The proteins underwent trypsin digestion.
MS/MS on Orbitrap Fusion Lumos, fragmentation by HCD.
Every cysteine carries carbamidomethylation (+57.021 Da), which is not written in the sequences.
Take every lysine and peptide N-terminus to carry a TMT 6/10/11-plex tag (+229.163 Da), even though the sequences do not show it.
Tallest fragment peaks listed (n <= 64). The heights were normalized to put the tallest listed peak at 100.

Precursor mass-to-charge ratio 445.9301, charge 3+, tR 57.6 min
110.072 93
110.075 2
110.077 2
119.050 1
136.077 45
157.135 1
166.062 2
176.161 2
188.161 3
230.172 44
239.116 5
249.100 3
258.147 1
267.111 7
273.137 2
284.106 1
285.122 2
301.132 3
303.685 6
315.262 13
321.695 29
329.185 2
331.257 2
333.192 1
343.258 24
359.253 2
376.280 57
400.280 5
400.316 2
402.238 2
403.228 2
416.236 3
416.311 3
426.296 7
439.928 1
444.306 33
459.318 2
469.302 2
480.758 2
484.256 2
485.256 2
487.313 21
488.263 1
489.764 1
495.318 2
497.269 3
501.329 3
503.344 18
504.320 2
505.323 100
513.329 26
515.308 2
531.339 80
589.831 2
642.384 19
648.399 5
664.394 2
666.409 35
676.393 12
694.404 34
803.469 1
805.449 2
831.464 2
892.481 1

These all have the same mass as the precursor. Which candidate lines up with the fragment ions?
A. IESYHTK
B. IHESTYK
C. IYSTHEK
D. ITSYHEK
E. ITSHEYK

The answer is D, ITSYHEK.

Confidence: 0.99
Peak identities: H immonium at 110.072; Y immonium at 136.077; cleaved tag at 230.172; internal HE-CO at 239.116; internal HE-H2O at 249.100; internal HE at 267.111; internal YH-CO at 273.137; internal YH at 301.132; a1 at 315.262; y3^2 at 321.695; b1 at 343.258; y1-NH3 at 359.253; y1 at 376.280; y4^2 at 403.228; b5^2 at 416.236; a2 at 416.311; b2-H2O at 426.296; parent-H2O^3 at 439.928; b2 at 444.306; b6^2 at 480.758; y2-H2O at 487.313; y6-H2O^2 at 488.263; y6^2 at 497.269; a3 at 503.344; y2 at 505.323; b3-H2O at 513.329; b3 at 531.339; y3 at 642.384; a4 at 666.409; b4-H2O at 676.393; b4 at 694.404; a5 at 803.469; y4 at 805.449; b5 at 831.464; y5 at 892.481